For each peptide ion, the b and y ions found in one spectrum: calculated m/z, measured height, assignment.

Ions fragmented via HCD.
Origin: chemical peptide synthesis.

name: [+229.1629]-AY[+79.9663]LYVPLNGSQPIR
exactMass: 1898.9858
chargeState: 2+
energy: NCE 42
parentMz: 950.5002
# mass  Int.  ion
175.119  71  y1
288.203  3  y2
301.207  100  b1
385.256  51  y3
513.314  8  y4
544.237  91  b2
600.346  7  y5
657.321  69  b3
771.411  10  y7
820.384  79  b4
884.495  5  y8
919.453  43  b5
981.548  61  y9
1080.616  12  y10
1129.590  1  b7
1243.679  10  y11
1356.763  5  y12

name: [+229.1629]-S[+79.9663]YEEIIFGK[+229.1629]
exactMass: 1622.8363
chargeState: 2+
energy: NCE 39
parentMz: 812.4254
# mass  Int.  ion
376.276  34  y1
397.169  26  b1
433.297  78  y2
580.366  100  y3
689.274  9  b3
693.450  60  y4
806.534  21  y5
818.317  17  b4
931.401  9  b5
935.576  15  y6
1044.485  3  b6
1064.619  8  y7
1227.682  8  y8

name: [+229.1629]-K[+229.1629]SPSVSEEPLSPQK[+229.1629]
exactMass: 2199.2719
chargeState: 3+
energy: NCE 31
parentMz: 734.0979
# mass  Int.  ion
294.218  1  b1 2+
301.197  21  y3 2+
337.734  4  b2 2+
344.713  12  y4 2+
376.276  11  y1
429.776  6  b4 2+
449.782  28  y6 2+
479.310  12  b5 2+
504.334  5  y2
514.303  2  y7 2+
522.826  10  b6 2+
587.348  29  b7 2+
601.387  67  y3
651.869  100  b8 2+
674.460  3  b2
688.419  32  y4
700.395  26  b9 2+
756.937  26  b10 2+
800.453  28  b11 2+
801.503  8  y5
858.545  1  b4
898.556  32  y6
913.009  1  b13 2+
957.613  3  b5
1027.599  4  y7
1044.645  2  b6
1156.641  2  y8
1173.688  4  b7
1243.673  3  y9
1302.731  16  b8
1512.867  2  b10
1599.899  2  b11

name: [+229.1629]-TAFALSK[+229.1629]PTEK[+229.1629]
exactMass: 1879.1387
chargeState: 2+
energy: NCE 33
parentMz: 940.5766
# mass  Int.  ion
331.218  22  b1
376.276  35  y1
402.255  34  b2
505.318  9  y2
530.842  5  y5 2+
549.323  32  b3
574.358  7  y6 2+
589.371  14  b7 2+
606.366  2  y3
620.361  42  b4
630.900  11  y7 2+
666.419  11  y8 2+
688.421  5  b9 2+
703.419  100  y4
733.445  31  b5
739.953  8  y9 2+
752.942  16  b10 2+
775.471  17  y10 2+
820.477  16  b6
1060.677  17  y5
1147.709  32  y6
1177.734  36  b7
1260.793  15  y7
1331.830  14  y8
1375.835  3  b9
1478.898  9  y9
1504.878  9  b10
1549.935  8  y10

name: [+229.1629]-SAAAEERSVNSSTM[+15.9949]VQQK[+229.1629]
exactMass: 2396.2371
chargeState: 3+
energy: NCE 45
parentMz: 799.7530
# mass  Int.  ion
317.202  63  b1
376.276  97  y1
388.239  59  b2
459.276  80  b3
472.754  22  b7 2+
504.334  68  y2
516.270  7  b8 2+
530.314  86  b4
565.804  7  b9 2+
622.825  14  b10 2+
632.393  53  y3
659.356  100  b5
666.341  9  b11 2+
709.857  17  b12 2+
731.461  24  y4
760.381  40  b13 2+
788.399  27  b6
805.430  17  y12 2+
944.500  9  b7
1031.532  6  b8
1244.643  4  b10
1519.755  8  b13

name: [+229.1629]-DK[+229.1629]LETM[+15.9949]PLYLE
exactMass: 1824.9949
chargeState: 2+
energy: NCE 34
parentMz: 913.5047
# mass  Int.  ion
148.060  3  y1
261.145  10  y2
345.197  9  b1
424.208  3  y3
523.318  33  b5 2+
596.836  100  b6 2+
634.345  7  y5
645.362  24  b7 2+
701.904  79  b8 2+
783.436  25  b9 2+
815.539  3  b3
839.978  4  b10 2+
944.582  8  b4
1045.629  10  b5
1192.665  7  b6
1402.802  1  b8

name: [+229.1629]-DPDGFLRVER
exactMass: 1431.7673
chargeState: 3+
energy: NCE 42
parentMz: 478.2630
# mass  Int.  ion
175.119  59  y1
280.169  3  y4 2+
304.162  8  y2
336.711  4  y5 2+
345.197  100  b1
403.230  23  y3
410.245  3  y6 2+
438.756  99  y7 2+
442.250  15  b2
496.270  3  y8 2+
515.780  6  b7 2+
544.796  62  y9 2+
557.277  42  b3
614.298  39  b4
629.835  2  b9 2+
761.367  11  b5
874.451  2  b6

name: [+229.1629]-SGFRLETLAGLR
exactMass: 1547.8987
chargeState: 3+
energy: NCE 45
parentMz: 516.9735
# mass  Int.  ion
175.119  100  y1
288.203  5  y2
317.202  16  b1
339.200  18  b4 2+
345.224  14  y3
374.224  47  b2
395.742  2  b5 2+
416.262  35  y4
460.264  17  b6 2+
510.787  20  b7 2+
514.814  1  y9 2+
521.292  33  b3
529.346  21  y5
567.329  17  b8 2+
588.348  2  y10 2+
602.848  12  b9 2+
616.859  2  y11 2+
630.393  33  y6
677.393  2  b4
687.901  3  b11 2+
759.436  26  y7
872.520  22  y8
919.520  2  b6
1020.568  6  b7
1133.652  1  b8
1261.710  1  b10

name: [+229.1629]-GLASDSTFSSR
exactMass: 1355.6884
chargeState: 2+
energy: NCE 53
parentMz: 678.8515
# mass  Int.  ion
175.119  77  y1
262.151  17  y2
287.192  100  b1
349.183  9  y3
400.276  59  b2
471.313  37  b3
496.251  5  y4
558.345  15  b4
597.299  2  y5
673.372  48  b5
684.331  10  y6
760.404  10  b6
861.452  2  b7

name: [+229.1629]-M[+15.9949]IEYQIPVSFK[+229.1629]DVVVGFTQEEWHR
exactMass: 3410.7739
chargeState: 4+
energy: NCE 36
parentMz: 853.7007
# mass  Int.  ion
175.119  17  y1
312.178  6  y2
377.206  6  b1
490.290  12  b2
493.228  4  y7 2+
498.257  12  y3
595.273  4  y9 2+
619.332  58  b3
627.300  8  y4
644.807  2  y10 2+
756.342  12  y5
782.396  31  b4
884.401  10  y6
910.454  75  b5
963.526  8  b12 2+
980.018  4  y14 2+
985.449  15  y7
1013.060  6  b13 2+
1023.538  29  b6
1053.552  6  y15 2+
1062.594  6  b14 2+
1097.068  19  y16 2+
1132.517  8  y8
1140.639  4  b16 2+
1146.602  10  y17 2+
1189.538  37  y9
1195.129  100  y18 2+
1251.671  8  y19 2+
1288.607  23  y10
1387.675  12  y11
1486.744  6  y12
1601.771  2  y13

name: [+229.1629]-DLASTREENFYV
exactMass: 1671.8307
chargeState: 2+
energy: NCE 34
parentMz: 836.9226
# mass  Int.  ion
118.086  2  y1
281.150  21  y2
345.197  100  b1
437.253  14  b6 2+
458.281  27  b2
501.775  9  b7 2+
529.318  31  b3
566.296  27  b8 2+
616.350  18  b4
623.317  39  b9 2+
696.852  31  b10 2+
717.398  10  b5
778.383  29  b11 2+
956.447  2  y7
1057.495  2  y8
1131.584  2  b8
1144.527  7  y9
1215.564  10  y10
1245.627  3  b9
1328.648  29  y11
1392.696  2  b10

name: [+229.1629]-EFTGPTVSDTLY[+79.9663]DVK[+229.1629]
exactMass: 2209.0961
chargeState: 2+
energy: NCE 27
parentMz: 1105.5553
# mass  Int.  ion
359.213  26  b1
376.276  80  y1
475.344  100  y2
506.281  31  b2
590.371  11  y3
607.329  37  b3
664.350  24  b4
833.401  10  y4
961.519  30  b7
1047.532  50  y6
1163.578  43  b9
1249.591  37  y8
1546.760  14  y11
1603.782  15  y12
1704.829  9  y13
1735.766  21  b13
1834.835  14  b14
1851.898  13  y14